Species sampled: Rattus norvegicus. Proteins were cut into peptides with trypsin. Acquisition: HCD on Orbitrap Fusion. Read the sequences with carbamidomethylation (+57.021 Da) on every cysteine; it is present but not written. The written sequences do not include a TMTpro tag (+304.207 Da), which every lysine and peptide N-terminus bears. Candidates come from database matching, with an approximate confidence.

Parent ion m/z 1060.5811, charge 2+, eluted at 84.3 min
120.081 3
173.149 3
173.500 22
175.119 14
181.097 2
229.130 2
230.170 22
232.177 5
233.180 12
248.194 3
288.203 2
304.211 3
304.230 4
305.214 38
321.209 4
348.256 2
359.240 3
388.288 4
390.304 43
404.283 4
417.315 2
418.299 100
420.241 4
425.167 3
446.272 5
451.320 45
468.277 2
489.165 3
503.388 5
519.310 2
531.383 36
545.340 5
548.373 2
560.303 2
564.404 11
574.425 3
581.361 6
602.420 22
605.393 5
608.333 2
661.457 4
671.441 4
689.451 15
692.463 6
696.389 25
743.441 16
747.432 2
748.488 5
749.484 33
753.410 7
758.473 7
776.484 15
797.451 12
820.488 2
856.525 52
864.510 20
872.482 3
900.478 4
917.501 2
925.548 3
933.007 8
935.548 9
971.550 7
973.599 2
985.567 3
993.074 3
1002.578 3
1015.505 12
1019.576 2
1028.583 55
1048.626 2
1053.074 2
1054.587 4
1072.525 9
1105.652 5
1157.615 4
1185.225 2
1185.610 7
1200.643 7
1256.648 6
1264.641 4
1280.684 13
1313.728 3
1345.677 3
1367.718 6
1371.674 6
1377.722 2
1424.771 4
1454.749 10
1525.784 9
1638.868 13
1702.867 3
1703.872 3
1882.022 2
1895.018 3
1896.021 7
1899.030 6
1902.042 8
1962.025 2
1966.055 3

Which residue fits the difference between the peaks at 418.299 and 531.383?
For a gap of 113.084, the match is leucine or isoleucine (L/I), with residue mass 113.084.

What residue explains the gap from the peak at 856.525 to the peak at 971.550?
The spacing of 115.025 matches aspartate (D), whose residue mass is 115.027.

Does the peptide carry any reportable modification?
The answer is yes: oxidation on M8.

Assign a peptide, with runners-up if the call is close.
IIASSPEM[Oxidation]DLPTVSALR, probability 99%

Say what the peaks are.
b1 (418.299) | prec-CH4SO++ (1028.583) | y8 (856.525) | a1 (390.304) | whole tag (305.214) | b2 (531.383) | b3 (602.420) | y7 (743.441) | b5 (776.484) | b4 (689.451) | y1 (175.119) | y12-CH4SO (1280.684) | y16-CH4SO (1638.868) | y14-CH4SO (1454.749) | y15-CH4SO (1525.784) | b5-H2O (758.473) | b9-CH4SO (1200.643) | y9 (971.550) | y13-CH4SO (1367.718) | y4 (446.272) | a2 (503.388) | a5 (748.488) | y5 (545.340) | b4-H2O (671.441) | y10-CH4SO (1054.587) | b9 (1264.641) | a4 (661.457) | y16 isotope (1703.872) | b10-CH4SO (1313.728) | b7 (1002.578) | a3 (574.425) | internal PEM[Oxidation]D (489.165) | y3 (359.240) | y16 (1702.867) | y2 (288.203) | b10 (1377.722)